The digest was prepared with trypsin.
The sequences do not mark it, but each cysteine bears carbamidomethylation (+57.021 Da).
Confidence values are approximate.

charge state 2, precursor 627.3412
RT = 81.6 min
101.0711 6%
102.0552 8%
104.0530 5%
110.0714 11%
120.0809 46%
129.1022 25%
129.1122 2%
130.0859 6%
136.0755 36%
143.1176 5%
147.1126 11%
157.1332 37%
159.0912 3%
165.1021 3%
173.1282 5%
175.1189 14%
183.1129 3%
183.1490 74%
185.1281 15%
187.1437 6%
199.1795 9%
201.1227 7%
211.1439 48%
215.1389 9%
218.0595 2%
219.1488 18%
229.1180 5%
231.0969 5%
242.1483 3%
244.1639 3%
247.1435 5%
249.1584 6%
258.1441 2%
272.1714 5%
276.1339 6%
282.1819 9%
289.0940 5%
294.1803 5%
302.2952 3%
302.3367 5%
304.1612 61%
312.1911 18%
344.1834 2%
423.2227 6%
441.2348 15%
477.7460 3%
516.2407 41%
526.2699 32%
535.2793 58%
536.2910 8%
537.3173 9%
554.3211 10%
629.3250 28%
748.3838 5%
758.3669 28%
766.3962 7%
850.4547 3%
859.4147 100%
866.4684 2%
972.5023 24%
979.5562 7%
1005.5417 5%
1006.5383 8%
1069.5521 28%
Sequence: ALPLTELPDER [confident, 99%]
Molecular formula: C55H92N14O19 | Calculated monoisotopic mass: 1252.6663 Da | Precursor mass error: +1.2 ppm | Share of listed intensity explained: 69% | Cleavages seen: 8 of 10 | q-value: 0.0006 | Neutral mass: 1252.668 Da | Order not shown by the fragments: A1-L2, P8-D9
Peak labels:
immonium E	102.0552
immonium R	129.1122
a_2	157.1332
y_1	175.1189
LP-CO internal	183.1490
b_2	185.1281
LT-CO internal	187.1437
LP internal	211.1439
LT internal	215.1389
TE internal	231.0969
b_3	282.1819
PLT-H2O internal	294.1803
y_2	304.1612
PLT internal	312.1911
LTE internal	344.1834
PLTE internal	441.2348
y_8-H2O^2	477.7460
y_4	516.2407
y_9-H2O^2	526.2699
y_9^2	535.2793
PLTEL internal	554.3211
y_5	629.3250
y_6	758.3669
y_7	859.4147
y_8	972.5023
y_9	1069.5521